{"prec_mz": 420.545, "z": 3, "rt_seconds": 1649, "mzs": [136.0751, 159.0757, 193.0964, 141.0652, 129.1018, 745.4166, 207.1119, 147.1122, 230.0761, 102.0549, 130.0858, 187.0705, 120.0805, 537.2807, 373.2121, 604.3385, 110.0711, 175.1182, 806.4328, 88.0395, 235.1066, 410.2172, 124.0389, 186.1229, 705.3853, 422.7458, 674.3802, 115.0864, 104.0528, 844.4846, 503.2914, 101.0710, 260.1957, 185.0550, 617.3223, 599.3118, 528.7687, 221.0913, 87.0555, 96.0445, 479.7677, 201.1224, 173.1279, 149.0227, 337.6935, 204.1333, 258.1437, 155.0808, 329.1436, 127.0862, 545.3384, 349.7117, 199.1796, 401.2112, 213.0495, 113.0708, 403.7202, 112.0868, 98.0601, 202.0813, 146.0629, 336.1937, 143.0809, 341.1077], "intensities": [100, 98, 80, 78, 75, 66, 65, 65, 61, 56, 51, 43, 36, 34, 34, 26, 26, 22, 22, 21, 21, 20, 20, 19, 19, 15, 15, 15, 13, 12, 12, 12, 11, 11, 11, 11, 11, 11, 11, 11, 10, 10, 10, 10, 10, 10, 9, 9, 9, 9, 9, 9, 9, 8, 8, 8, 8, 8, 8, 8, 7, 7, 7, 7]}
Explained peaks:
- 147.11: y1
- 545.34: y4
- 674.38: y5
- 337.69: y5²⁺
- 745.42: y6
- 373.21: y6²⁺
- 844.48: y7
- 422.75: y7²⁺
- 479.77: y8²⁺
- 537.28: y9²⁺
- 187.07: b2
- 129.10: y1-H2O
- 130.09: y1-NH3
- 258.14: y2-H2O
- 528.77: y9-NH3²⁺
- 159.08: a2
- 329.14: DNV internal
- 87.06: Imm-N
- 88.04: Imm-D
- 102.05: Imm-E
- 112.09: Imm-R-NH3
Candidate sequences:
#1 GEDNVAERLEK - 99%
PTMs: none; Monoisotopic mass: 1258.6153 Da; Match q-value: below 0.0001; From protein: ATP-binding cassette sub-family F member 1 (ABCF1, A0A671U290); Order not fixed by the main ion series: G1-E2, R8-E10

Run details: Organism(s): Sparus aurata. Sample details: material: skin mucus; treatment: hypoxia. The digest was prepared with trypsin. Spectra were acquired on Q Exactive.